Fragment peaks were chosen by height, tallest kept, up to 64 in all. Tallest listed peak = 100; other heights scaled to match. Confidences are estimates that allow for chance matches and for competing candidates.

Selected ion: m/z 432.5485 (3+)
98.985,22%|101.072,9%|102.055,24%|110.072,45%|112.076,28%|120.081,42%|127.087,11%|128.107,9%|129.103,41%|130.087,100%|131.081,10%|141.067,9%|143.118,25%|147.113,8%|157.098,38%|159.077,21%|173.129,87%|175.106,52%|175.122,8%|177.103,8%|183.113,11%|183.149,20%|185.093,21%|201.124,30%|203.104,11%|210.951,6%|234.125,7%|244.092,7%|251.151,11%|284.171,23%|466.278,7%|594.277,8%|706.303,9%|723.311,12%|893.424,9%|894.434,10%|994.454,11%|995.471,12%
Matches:
  TTVTGIEM[+31.9898]FHK	probable, 90%
Matched intensity: 70%; Measured neutral mass: 1294.624 Da
Assignments: 147.113 [y_1], 284.171 [y_2], 594.277 [y_4], 723.311 [y_5], 893.424 [y_7], 994.454 [y_8], 203.104 [b_2], 129.103 [y_1-H2O], 130.087 [y_1-NH3], 185.093 [b_2-H2O], 175.106 [a_2], 131.081 [internal TG-CO], 141.067 [internal TG-H2O], 159.077 [internal TG], 173.129 [internal TV-CO], 183.113 [internal TV-H2O], 201.124 [internal TV], 102.055 [immonium E], 110.072 [immonium H], 120.081 [immonium F]

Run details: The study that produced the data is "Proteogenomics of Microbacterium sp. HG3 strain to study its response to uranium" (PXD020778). Organism: Microbacterium sp. Experimental condition: strain: HG3. The peptides result from digestion with trypsin. MS instrument: Q Exactive HF.